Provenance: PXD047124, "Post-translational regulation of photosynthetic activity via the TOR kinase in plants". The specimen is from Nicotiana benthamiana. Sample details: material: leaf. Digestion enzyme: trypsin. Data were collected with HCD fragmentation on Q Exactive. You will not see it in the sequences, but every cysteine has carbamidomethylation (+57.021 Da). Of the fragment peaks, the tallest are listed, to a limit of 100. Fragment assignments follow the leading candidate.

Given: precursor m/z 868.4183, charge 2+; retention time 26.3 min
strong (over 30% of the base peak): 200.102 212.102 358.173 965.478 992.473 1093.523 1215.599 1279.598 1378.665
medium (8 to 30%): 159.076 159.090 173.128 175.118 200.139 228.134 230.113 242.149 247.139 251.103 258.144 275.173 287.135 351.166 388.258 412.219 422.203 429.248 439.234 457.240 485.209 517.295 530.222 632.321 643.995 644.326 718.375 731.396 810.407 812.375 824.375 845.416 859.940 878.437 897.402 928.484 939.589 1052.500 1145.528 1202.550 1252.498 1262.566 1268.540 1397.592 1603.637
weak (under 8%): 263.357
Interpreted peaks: 1279.598: y10; 1093.523: y9; 1215.599: y10-CH4SO; 358.173: b4; 992.473: y8; 212.102: b3-H2O; 200.102: AQ internal; 1378.665: y11; 632.321: y5; 200.139: QV-CO internal; 258.144: y2-NH3; 457.240: b5; 287.135: SAQ internal; 159.076: b2; 228.134: QV internal; 731.396: y6; 1262.566: y10-NH3; 878.437: y7; 275.173: y2; 824.375: y14-NH3++; 230.113: b3; 439.234: b5-H2O; 429.248: a5; 517.295: y4; 242.149: IQ internal; 159.090: imm W; 388.258: y3
Leading candidate: ASAQVWTNM[Oxidation]VDEIQK (prob. 0.99)
Mods: oxidation on M9
Theoretical neutral mass: 1734.8247 Da
Precursor mass error: -1.5 ppm
Intensity explained: 62%
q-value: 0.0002
Neutral mass: 1734.822 Da